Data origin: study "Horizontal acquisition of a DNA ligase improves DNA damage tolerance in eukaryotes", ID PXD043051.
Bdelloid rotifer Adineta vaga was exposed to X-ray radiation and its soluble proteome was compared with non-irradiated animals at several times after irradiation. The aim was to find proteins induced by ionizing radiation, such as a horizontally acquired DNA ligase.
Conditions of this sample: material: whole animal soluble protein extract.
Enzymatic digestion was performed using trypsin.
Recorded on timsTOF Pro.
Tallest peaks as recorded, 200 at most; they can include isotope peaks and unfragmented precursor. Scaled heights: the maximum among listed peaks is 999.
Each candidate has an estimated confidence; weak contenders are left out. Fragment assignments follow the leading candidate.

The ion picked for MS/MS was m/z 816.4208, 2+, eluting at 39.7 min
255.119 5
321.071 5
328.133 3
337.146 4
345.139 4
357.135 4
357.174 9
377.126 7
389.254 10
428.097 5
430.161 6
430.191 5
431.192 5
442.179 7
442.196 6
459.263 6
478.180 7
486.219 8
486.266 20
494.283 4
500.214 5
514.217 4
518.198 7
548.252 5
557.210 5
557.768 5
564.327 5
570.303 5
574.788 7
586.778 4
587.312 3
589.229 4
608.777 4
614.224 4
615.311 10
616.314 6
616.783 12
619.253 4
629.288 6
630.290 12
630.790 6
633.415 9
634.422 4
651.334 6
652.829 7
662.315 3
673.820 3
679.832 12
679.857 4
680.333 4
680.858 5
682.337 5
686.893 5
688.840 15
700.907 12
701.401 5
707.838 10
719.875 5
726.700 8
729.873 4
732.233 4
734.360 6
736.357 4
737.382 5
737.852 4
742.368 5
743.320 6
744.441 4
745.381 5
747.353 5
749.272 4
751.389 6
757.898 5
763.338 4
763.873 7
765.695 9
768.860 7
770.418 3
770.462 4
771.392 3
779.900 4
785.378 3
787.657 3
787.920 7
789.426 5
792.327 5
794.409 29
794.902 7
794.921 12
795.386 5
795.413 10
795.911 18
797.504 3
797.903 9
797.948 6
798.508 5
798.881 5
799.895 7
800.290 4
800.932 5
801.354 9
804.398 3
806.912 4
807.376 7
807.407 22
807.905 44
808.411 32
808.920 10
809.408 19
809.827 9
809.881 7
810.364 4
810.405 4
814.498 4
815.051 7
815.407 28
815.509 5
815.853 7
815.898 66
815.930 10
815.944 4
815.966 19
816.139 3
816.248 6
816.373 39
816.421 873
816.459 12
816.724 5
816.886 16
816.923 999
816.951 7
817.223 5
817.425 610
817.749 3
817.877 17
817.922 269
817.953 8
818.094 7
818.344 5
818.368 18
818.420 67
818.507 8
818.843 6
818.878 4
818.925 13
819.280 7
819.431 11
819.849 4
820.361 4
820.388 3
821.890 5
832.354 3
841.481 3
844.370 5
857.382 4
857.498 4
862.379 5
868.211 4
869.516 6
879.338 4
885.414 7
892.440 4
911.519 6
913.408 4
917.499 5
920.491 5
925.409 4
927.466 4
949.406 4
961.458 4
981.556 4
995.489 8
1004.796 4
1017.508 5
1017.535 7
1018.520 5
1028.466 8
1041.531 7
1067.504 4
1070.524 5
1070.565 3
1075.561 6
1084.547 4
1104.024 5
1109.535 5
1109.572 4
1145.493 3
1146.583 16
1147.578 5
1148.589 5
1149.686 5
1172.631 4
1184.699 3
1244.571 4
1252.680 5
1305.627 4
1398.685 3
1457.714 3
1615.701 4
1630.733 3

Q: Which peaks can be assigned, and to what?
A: [(486.266, "b4"), (500.214, "b8^2"), (548.252, "b9-NH3^2"), (587.312, "a5"), (615.311, "b5"), (616.314, "b5 iso1"), (630.290, "b10^2"), (630.790, "b10^2 iso1"), (633.415, "y5"), (634.422, "y5 iso1"), (679.832, "b11^2"), (680.333, "b11^2 iso1"), (770.462, "y6"), (807.407, "parent-H2O^2"), (807.905, "parent-NH3^2"), (808.411, "parent-NH3^2 iso1"), (816.421, "parent^2"), (844.370, "b7-H2O"), (857.498, "y7"), (862.379, "b7"), (1017.535, "y8"), (1146.583, "y9"), (1147.578, "y9 iso1"), (1148.589, "y9 iso2"), (1244.571, "y10-NH3"), (1457.714, "b12")]

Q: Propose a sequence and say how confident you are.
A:
1. TRLDEC[Carbamidomethyl]SHLFVVR (95%)

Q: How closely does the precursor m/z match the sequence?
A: By calculation the m/z is 816.4198, which means an error of +1.3 ppm.

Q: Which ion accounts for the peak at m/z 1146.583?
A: The ion at m/z 1146.583 is y9, corresponding to the last 9 residues (ECSHLFVVR), charge 1+.

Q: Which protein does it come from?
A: Ribosome assembly factor mrt4 (EDS130_LOCUS43265, A0A815U0Z9, Adineta ricciae), residues 37 to 49.